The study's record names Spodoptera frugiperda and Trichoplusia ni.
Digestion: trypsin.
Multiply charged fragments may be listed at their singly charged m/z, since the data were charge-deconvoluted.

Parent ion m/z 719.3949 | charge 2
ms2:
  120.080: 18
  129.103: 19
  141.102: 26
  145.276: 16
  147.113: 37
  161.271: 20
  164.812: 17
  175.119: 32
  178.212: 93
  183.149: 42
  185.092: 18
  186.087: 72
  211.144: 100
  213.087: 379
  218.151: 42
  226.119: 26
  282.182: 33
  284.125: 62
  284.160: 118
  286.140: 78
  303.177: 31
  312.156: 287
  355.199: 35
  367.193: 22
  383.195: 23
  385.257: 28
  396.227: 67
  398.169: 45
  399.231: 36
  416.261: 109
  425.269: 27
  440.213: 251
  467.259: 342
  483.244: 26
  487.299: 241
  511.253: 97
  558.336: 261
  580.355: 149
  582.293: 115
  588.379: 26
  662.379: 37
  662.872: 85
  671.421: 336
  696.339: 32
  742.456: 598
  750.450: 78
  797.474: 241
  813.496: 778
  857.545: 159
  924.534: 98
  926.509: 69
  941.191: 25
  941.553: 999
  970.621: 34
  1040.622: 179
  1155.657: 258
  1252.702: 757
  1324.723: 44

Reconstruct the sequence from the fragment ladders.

Since the precursor at m/z 719.3949 has charge 2+, its neutral mass is 1436.775 Da.

With water plus a proton (19.018) as the starting point, the y ladder from the C-terminus reads:
y1 175.119: +156.101 = R
y2 303.177: +128.058 = Q
y3 416.261: +113.084 = L/I
y4 487.299: +71.038 = A
y5 558.336: +71.037 = A
y6 671.421: +113.085 = L/I
y7 742.456: +71.035 = A
y8 813.496: +71.040 = A
y9 941.553: +128.057 = Q
y10 1040.622: +99.069 = V
y11 1155.657: +115.035 = D
y12 1252.702: +97.045 = P
Gap from the last y ion to MH+: 185.08 = a gap that fits A + N, or G + Q (order open)

b series, read from the N-terminus, starting from a proton (1.007):
b2 186.087: +185.080 = a gap that fits A + N, or G + Q (order open)
b4 398.169: +212.082 = a gap that fits D + P (order open)
b? 696.339: +298.170 = unidentified residues

From these steps alone: [gap 185.080]PDVQAALAALQR. I and L are not distinguished.

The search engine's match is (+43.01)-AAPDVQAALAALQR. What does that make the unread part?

185.080 = (+43.01)-AA (calculated 185.080)
Whole peptide: calculated 1436.774 Da, measured 1436.775.

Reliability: 85%
Explained peaks: 175.119 y_1 | 185.092 PD-CO internal | 186.087 b_2 | 213.087 PD internal | 284.125 APD internal | 303.177 y_2 | 312.156 PDV internal | 383.195 APDV internal | 398.169 b_4 | 399.231 y_3-NH3 | 416.261 y_3 | 440.213 PDVQ internal | 487.299 y_4 | 511.253 PDVQA internal | 558.336 y_5 | 582.293 PDVQAA internal | 662.379 y_13²⁺ | 671.421 y_6 | 696.339 b_7 | 742.456 y_7 | 813.496 y_8 | 924.534 y_9-NH3 | 941.553 y_9 | 1040.622 y_10 | 1155.657 y_11 | 1252.702 y_12